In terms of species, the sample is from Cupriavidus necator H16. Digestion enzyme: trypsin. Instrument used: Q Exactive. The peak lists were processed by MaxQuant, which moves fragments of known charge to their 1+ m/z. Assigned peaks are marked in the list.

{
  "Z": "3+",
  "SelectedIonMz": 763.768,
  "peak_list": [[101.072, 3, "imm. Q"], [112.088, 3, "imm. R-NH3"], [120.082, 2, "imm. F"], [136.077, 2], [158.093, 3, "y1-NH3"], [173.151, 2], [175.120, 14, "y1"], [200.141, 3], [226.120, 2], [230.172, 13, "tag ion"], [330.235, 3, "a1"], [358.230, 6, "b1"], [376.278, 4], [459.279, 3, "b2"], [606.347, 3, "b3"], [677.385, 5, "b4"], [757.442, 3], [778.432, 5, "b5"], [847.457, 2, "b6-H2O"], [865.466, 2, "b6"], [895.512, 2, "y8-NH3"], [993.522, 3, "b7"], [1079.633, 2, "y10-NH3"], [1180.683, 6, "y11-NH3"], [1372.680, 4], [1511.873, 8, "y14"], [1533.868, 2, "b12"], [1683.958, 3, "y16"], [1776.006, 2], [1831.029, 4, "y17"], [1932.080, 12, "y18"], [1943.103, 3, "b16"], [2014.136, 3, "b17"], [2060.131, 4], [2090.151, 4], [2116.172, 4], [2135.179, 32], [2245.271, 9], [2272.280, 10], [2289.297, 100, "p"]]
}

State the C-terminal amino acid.
That is arginine (R).

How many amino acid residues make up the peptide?
A total of 19 residues.

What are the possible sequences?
{"[TMT6plex]-QTFATSQVTLARPQLAATR": 0.99}

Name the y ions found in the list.
y1, y14, y16, y17 and y18.

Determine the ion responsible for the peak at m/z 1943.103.
m/z 1943.103 is due to b16, that is, the first 16 residues (QTFATSQVTLARPQLA), charge 1+.

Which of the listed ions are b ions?
b1, b2, b3, b4, b5, b6, b7, b12, b16 and b17.

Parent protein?
Conserved hypothetical membrane protein (H16_B2071, Q0JZH1), residues 608 to 626.